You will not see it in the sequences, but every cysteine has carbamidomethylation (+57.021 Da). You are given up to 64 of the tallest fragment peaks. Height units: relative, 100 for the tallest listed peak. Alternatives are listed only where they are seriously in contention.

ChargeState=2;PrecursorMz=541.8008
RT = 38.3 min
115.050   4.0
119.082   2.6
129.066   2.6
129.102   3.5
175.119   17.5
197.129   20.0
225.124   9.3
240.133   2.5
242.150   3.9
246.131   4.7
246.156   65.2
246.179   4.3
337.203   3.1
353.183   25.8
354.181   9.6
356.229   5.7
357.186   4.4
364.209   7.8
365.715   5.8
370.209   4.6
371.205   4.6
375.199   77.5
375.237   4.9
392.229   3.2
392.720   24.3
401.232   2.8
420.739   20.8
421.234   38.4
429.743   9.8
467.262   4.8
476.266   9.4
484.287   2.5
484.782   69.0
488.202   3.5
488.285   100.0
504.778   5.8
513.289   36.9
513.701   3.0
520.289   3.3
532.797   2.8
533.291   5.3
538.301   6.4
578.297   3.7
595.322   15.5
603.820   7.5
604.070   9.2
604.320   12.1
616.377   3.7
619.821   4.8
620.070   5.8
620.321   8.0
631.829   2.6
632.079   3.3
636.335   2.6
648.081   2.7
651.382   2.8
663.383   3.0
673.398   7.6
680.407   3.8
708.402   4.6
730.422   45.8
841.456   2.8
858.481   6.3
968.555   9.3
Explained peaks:
- 175.119: y1 +R
- 246.156: y2 +A
- 375.199: y3 +E
- 488.285: y4 +L
- 730.422: y5 +K(gg)
- 365.715: y5++
- 858.481: y6 +Q
- 429.743: y6++
- 225.124: b2 +(pyro)-QI
- 353.183: b3 +Q
- 595.322: b4 +K(gg)
- 708.402: b5 +L
- 357.186: y3-H2O
- 841.456: y6-NH3
- 420.739: y6-H2O++
- 421.234: y6-NH3++
- 578.297: b4-NH3
- 197.129: a2
- 680.407: a5
- 532.797: prec-H2O++
- 533.291: prec-NH3++
- 242.150: int(IQ)
- 356.229: int(K(gg)L)
- 371.205: int(QK(gg))
- 484.287: int(IQK(gg))
Call: (pyro)-QIQK(gg)LEAR 50%; (pyro)-QLQK(gg)LEAR 50%
Observed mass: 1081.587 Da

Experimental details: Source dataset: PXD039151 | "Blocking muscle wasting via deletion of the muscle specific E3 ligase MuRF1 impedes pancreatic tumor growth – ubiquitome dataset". Organism(s): Mus musculus. Sample conditions: material: tibialis anterior muscle (pooled); extract: diGly (K-ε-GG) ubiquitin remnant peptide enrichment. Digestion of the proteins employed trypsin. Instrument: Orbitrap Fusion Lumos; fragmentation: HCD.